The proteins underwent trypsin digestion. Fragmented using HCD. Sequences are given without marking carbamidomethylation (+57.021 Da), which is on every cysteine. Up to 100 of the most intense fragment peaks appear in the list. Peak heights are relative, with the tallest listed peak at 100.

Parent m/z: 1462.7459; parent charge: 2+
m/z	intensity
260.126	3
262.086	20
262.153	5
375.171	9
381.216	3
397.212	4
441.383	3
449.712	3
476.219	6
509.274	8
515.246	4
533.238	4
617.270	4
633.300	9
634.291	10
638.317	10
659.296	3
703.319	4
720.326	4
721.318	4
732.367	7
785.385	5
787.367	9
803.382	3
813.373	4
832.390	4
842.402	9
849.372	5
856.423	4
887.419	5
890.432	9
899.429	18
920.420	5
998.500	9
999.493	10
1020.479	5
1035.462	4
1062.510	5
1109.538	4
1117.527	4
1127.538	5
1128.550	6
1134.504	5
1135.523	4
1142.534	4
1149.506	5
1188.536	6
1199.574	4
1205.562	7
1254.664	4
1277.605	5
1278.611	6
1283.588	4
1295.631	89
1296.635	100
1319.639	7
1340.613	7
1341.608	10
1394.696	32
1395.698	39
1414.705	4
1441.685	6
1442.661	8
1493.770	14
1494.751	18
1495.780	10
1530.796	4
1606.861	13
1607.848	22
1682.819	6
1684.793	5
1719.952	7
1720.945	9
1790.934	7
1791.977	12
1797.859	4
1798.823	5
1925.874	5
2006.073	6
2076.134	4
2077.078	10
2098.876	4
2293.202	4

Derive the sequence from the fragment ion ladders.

Precursor m/z 1462.7459, charge 2+, neutral mass 2923.477 Da.

y ladder, read from the C-terminal end, beginning with water plus a proton (19.018):
y 381.216: +362.198 = an unread stretch
y 509.274: +128.058 = a gap that fits Q, or A + G (order open)
y 638.317: +129.043 = E
y 785.385: +147.068 = F
y 842.402: +57.017 = G
y 899.429: +57.027 = G
y 998.500: +99.071 = V
y 1127.538: +129.038 = E
y 1295.631: +168.093 = a gap that fits A + P (order open)
y 1394.696: +99.065 = V
y 1493.770: +99.074 = V
y 1606.861: +113.091 = L/I
y 1719.952: +113.091 = L/I
y 2076.134: +356.182 = an unread stretch
From the final y ion to the whole peptide (MH+): 848.35 = an unread stretch

b ladder, read from the N-terminal end, beginning with a proton (1.007):
b2 262.086: +261.079 = a gap that fits C(+57.02) + T, or M(+15.99) + N (order open)
b3 375.171: +113.085 = L/I
b4 476.219: +101.048 = T
b5 533.238: +57.019 = G
b6 634.291: +101.053 = T
b7 721.318: +87.027 = S
b8 849.372: +128.054 = Q
b9 920.420: +71.048 = A
b11 1134.504: +214.084 = a gap that fits D + V (order open)
b 1530.796: +396.292 = an unread stretch

The complement of y 1719.952 lies 71.04 from b 1134.504: A

Together the steps give [261.079 Da]LTGTSQA[214.084 Da]ALLVV[168.093 Da]EVGGFE[128.058 Da][362.198 Da], with each open stretch written as its mass. L stands for leucine or isoleucine, which have the same mass.

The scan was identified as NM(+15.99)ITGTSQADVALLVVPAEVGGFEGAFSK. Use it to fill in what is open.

Gap 261.079 -> NM(+15.99) (261.078)
Gap 214.084 -> DV (214.095)
Gap 168.093 -> PA (168.090)
Gap 128.058 -> GA (128.059)
Gap 362.198 -> FSK (362.195)
Calculated mass 2923.464 Da; observed 2923.477 Da.

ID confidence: 99%
Matched peaks:
int. TGT	260.13
b2	262.09
b3	375.17
y3	381.22
int. VPAE	397.21
b4	476.22
y5	509.27
b5	533.24
b6-NH3	617.27
b6	634.29
y6	638.32
b7-H2O	703.32
b7	721.32
y7	785.39
y8	842.40
b8	849.37
b9-CH4SO	856.42
y9	899.43
b9	920.42
y10	998.50
y11-H2O	1109.54
y11	1127.54
y11 13C	1128.55
b11	1134.50
b12-NH3	1188.54
b12	1205.56
y13-H2O	1277.61
y13-NH3	1278.61
y13	1295.63
y13 13C	1296.64
y14	1394.70
y14 13C	1395.70
b14-NH3	1414.71
y15	1493.77
b15	1530.80
y16	1606.86
y17	1719.95
y17 13C	1720.95
y21	2076.13